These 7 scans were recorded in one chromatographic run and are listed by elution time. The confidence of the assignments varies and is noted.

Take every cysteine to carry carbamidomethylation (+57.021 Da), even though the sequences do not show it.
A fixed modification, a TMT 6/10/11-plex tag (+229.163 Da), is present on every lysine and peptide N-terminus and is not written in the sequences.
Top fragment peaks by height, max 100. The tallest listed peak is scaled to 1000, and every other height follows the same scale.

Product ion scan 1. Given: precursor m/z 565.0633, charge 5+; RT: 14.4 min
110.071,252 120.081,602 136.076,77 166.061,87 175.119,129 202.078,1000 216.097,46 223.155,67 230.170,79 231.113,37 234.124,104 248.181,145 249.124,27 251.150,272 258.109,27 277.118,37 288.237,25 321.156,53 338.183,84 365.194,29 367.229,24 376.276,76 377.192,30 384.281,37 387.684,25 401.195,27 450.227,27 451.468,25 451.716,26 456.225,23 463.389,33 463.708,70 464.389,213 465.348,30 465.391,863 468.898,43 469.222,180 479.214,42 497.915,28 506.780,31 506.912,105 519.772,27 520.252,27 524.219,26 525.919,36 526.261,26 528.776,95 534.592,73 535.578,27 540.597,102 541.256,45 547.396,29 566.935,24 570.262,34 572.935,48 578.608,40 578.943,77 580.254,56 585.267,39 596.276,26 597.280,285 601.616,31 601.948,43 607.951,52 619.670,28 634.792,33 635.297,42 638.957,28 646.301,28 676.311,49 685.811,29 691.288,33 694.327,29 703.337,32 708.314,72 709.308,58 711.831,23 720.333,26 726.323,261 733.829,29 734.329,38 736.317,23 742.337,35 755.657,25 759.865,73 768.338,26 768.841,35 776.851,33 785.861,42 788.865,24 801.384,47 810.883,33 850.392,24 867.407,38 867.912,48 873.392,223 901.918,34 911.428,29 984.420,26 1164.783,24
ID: LHNSGHQSQEGNTNSQFEQMYR
Probability correct: 90%
Annotation: 110.071: imm H | 120.081: imm F | 136.076: imm Y | 175.119: y1 | 230.170: cleaved tag | 321.156: y2-NH3 | 338.183: y2 | 468.898: b11^3 | 469.222: y3 | 506.912: b12^3 | 540.597: b13^3 | 578.608: b14^3 | 578.943: b14^3 iso1 | 580.254: y4-NH3 | 597.280: y4 | 694.327: b11-NH3^2 | 708.314: y5-H2O | 709.308: y11^2 | 726.323: y5 | 742.337: b18^3 | 759.865: b12^2 | 801.384: b13-H2O^2 | 867.407: b14^2 | 867.912: b14^2 iso1 | 873.392: y6 | 901.918: b15-H2O^2 | 984.420: y7-NH3

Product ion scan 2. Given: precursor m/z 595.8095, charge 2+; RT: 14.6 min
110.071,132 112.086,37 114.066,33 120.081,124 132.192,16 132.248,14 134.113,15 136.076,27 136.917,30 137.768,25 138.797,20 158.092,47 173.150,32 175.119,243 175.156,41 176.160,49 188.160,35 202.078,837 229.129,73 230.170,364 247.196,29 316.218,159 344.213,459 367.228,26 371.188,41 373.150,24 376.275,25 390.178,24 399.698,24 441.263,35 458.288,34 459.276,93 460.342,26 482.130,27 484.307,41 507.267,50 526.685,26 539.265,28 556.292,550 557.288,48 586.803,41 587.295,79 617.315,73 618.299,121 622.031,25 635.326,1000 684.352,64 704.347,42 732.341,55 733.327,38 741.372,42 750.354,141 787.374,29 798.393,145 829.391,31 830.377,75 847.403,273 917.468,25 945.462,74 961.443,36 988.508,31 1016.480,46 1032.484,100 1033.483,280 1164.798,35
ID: NPN(deam)QGGFAR
Probability correct: 99%
Annotation: 112.086: imm R-NH3 | 120.081: imm F | 158.092: y1-NH3 | 175.119: y1 | 229.129: y2-NH3 | 230.170: cleaved tag | 316.218: a1 | 344.213: b1 | 390.178: internal QGGF | 441.263: b2 | 507.267: y5 | 539.265: b3-NH3 | 556.292: b3 | 586.803: precursor-H2O^2 | 587.295: precursor-NH3^2 | 618.299: y6-NH3 | 635.326: y6 | 684.352: b4 | 733.327: y7-NH3 | 741.372: b5 | 750.354: y7 | 798.393: b6 | 830.377: y8-NH3 | 847.403: y8 | 917.468: a7 | 945.462: b7

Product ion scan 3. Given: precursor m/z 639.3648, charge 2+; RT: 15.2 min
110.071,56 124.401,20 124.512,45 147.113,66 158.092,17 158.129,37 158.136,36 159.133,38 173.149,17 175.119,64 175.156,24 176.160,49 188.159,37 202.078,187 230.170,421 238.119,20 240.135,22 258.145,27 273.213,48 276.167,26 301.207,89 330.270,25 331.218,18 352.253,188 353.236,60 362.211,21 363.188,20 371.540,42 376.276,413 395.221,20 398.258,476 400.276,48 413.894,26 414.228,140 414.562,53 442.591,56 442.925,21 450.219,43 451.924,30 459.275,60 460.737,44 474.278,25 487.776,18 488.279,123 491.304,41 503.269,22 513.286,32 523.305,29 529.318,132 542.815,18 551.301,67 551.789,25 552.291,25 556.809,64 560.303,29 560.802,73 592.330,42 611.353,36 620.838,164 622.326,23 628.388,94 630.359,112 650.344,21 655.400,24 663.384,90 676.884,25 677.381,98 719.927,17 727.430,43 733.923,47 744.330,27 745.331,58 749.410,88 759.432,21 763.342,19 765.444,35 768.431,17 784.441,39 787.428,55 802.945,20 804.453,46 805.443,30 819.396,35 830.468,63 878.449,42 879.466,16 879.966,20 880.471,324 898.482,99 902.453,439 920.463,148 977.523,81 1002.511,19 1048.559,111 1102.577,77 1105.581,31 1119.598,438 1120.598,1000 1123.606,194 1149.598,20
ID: AVEVHDK with a sodium ion in place of a proton (+21.982 Da); the site is not settled
Probability correct: 90%
Annotation: 110.071: imm H | 230.170: cleaved tag | 273.213: a1 | 301.207: b1 | 376.276: y1 | 400.276: b2 | 513.286: y2 | 529.318: b3 | 628.388: b4 | 630.359: precursor-H2O^2 | 650.344: y3 | 749.410: y4 | 765.444: b5 | 878.449: y5 | 902.453: b6 | 977.523: y6

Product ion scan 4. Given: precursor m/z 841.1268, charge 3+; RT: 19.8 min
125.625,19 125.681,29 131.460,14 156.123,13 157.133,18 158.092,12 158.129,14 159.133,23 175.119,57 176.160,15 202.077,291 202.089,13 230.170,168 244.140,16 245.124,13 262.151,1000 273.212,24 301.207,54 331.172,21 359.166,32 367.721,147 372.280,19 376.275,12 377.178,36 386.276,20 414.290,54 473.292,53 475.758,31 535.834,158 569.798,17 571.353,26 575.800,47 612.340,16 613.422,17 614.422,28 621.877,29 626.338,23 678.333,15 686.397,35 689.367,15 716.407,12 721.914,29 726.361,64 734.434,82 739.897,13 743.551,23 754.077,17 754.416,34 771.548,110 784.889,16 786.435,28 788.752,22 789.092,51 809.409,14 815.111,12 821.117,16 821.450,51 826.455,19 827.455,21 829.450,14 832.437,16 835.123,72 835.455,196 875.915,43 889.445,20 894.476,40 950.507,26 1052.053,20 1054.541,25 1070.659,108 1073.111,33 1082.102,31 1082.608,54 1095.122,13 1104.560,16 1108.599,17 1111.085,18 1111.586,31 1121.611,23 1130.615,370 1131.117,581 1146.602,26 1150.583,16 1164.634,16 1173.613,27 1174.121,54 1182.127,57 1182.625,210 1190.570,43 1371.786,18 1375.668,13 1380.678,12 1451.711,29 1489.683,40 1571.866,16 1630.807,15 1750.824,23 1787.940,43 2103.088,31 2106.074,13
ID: AIKPSDATEAETDKN(deam)SR
Probability correct: 99%
Annotation: 158.092: y1-NH3 | 175.119: y1 | 230.170: cleaved tag | 244.140: y2-H2O | 245.124: y2-NH3 | 262.151: y2 | 273.212: a1 | 301.207: b1 | 359.166: y3-H2O | 367.721: y4^2 | 377.178: y3 | 386.276: b3^2 | 414.290: b2 | 473.292: internal DK | 475.758: y6^2 | 535.834: b6^2 | 571.353: b7^2 | 575.800: y8^2 | 621.877: b8^2 | 686.397: b9^2 | 689.367: internal TDKN(deam) | 721.914: b10^2 | 726.361: y11^2 | 734.434: y4 | 743.551: a3 | 771.548: b3 | 786.435: b11^2 | 832.437: y5-NH3 | 835.123: precursor-H2O^3 | 835.455: precursor-NH3^3 | 875.915: y14^2 | 894.476: b13^2 | 950.507: y6 | 1054.541: y15^2 | 1070.659: b6 | 1073.111: b14^2 | 1111.085: y16^2 | 1111.586: y16^2 iso1 | 1121.611: b15-H2O^2 | 1130.615: b15^2 | 1131.117: b15^2 iso1 | 1150.583: y8 | 1174.121: b16^2 | 1371.786: b9 | 1380.678: y10 | 1451.711: y11 | 1571.866: b11 | 1750.824: y14 | 1787.940: b13

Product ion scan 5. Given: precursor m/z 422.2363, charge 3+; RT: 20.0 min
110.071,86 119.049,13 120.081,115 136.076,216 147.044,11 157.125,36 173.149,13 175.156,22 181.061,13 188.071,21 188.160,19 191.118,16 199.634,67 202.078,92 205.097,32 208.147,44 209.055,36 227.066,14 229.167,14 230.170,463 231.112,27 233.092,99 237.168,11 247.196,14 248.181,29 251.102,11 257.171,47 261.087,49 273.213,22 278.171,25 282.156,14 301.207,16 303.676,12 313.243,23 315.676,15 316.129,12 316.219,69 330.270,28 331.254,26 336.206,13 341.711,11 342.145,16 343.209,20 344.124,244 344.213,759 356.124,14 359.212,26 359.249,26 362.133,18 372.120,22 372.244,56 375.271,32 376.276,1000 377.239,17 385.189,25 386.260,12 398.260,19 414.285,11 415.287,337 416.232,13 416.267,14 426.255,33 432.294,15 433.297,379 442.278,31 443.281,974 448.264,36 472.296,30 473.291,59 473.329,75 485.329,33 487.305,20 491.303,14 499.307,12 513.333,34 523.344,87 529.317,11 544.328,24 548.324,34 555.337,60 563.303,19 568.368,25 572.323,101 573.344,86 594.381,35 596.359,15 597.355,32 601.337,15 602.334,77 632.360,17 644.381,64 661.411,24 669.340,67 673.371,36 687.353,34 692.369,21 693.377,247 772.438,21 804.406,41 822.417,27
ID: NVED(-h2o)YGK
Probability correct: 90%
Annotation: 136.076: imm Y | 209.055: internal ED(-h2o)-H2O | 227.066: internal ED(-h2o) | 230.170: cleaved tag | 233.092: internal D(-h2o)Y-CO | 261.087: internal D(-h2o)Y | 316.219: a1 | 344.213: b1 | 359.249: y1-NH3 | 376.276: y1 | 415.287: a2 | 416.232: precursor-H2O^3 | 416.267: y2-NH3 | 426.255: b2-NH3 | 433.297: y2 | 443.281: b2 | 544.328: a3 | 572.323: b3 | 596.359: y3 | 669.340: b4 | 693.377: y4 | 804.406: y5-H2O | 822.417: y5

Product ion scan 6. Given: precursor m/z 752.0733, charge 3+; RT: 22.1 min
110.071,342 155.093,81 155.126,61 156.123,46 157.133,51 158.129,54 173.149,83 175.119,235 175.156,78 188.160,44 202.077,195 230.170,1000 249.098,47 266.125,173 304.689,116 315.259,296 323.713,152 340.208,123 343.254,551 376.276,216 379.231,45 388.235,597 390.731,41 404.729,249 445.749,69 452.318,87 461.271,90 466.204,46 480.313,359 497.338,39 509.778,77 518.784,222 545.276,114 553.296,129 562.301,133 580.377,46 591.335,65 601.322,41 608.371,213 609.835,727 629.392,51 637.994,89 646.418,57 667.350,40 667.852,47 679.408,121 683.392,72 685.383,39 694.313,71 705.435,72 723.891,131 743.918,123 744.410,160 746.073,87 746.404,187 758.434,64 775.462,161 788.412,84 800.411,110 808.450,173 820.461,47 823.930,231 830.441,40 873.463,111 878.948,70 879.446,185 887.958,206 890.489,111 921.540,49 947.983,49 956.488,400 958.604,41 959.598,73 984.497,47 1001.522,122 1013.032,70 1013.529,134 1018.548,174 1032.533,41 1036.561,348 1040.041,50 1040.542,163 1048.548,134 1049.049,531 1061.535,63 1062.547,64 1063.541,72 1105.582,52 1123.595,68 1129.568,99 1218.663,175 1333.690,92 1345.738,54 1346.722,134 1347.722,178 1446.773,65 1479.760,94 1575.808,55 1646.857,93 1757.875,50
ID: LHQAELDAIE(me)DEDKR
Probability correct: 60%
Also possible: LHQAELDAIED(me)EDKR (20%)
The doubt is over which residue is modified.
Annotation under the best match: 110.071: imm H | 175.119: y1 | 230.170: cleaved tag | 266.125: internal HQ | 304.689: b3^2 | 315.259: a1 | 340.208: b4^2 | 343.254: b1 | 404.729: b5^2 | 452.318: a2 | 461.271: b6^2 | 466.204: internal HQAE | 480.313: b2 | 509.778: b7-H2O^2 | 518.784: b7^2 | 580.377: a3 | 591.335: b3-NH3 | 601.322: y8-NH3^2 | 608.371: b3 | 609.835: y8^2 | 629.392: y3-H2O | 637.994: y14^3 | 667.350: y9^2 | 667.852: y9^2 iso1 | 679.408: b4 | 723.891: y10^2 | 746.073: precursor-H2O^3 | 746.404: precursor-NH3^3 | 758.434: y4-H2O | 788.412: y11^2 | 808.450: b5 | 823.930: y12^2 | 873.463: y5-H2O | 878.948: y13-H2O^2 | 879.446: y13-NH3^2 | 887.958: y13^2 | 921.540: b6 | 947.983: y14-NH3^2 | 956.488: y14^2 | 1018.548: b7-H2O | 1036.561: b7 | 1040.542: b14^2 | 1218.663: y8 | 1333.690: y9 | 1345.738: b10-H2O | 1346.722: b10-NH3 | 1347.722: b10-NH3 iso1 | 1446.773: y10 | 1575.808: y11 | 1646.857: y12 | 1757.875: y13-NH3

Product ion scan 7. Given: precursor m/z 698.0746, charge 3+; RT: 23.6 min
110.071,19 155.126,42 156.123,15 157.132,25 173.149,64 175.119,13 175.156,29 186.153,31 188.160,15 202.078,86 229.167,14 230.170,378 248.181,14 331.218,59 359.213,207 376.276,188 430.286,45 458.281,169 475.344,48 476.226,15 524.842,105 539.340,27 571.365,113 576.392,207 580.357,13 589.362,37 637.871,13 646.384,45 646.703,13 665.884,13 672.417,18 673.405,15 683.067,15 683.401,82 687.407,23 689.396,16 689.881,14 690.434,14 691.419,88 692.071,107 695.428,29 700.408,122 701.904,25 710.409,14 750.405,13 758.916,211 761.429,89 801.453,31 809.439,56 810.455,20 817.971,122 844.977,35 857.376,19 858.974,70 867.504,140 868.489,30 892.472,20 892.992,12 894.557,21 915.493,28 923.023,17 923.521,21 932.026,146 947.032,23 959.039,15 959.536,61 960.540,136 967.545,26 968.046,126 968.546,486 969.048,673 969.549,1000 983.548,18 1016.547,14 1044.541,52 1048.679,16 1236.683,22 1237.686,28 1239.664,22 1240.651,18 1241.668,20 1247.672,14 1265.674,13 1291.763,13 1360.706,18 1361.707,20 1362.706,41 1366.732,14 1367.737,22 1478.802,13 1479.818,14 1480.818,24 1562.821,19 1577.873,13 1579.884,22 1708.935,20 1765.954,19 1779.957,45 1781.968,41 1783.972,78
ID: EVIETNEKDTVK
Probability correct: 99%
Annotation: 230.170: cleaved tag | 331.218: a1 | 359.213: b1 | 376.276: y1 | 430.286: a2 | 458.281: b2 | 475.344: y2 | 524.842: y5^2 | 571.365: b3 | 576.392: y3 | 580.357: y6-H2O^2 | 589.362: y6^2 | 637.871: y7-NH3^2 | 646.384: y7^2 | 672.417: a4 | 673.405: y4-H2O | 691.419: y4 | 692.071: precursor-H2O^3 | 700.408: b4 | 750.405: b9-NH3^2 | 758.916: b9^2 | 761.429: y9^2 | 801.453: b5 | 809.439: b10^2 | 817.971: y10^2 | 858.974: b11^2 | 867.504: y11^2 | 915.493: b6 | 1016.547: a7 | 1044.541: b7 | 1048.679: y5 | 1291.763: y7

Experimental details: Biological source: Chryseobacterium sp. P567. Sample details: strain: WX1; material: cells; time: 24 h; medium: doxycycline degradation medium. The protease used was trypsin. MS instrument: Orbitrap Exploris 480 | fragmentation: HCD.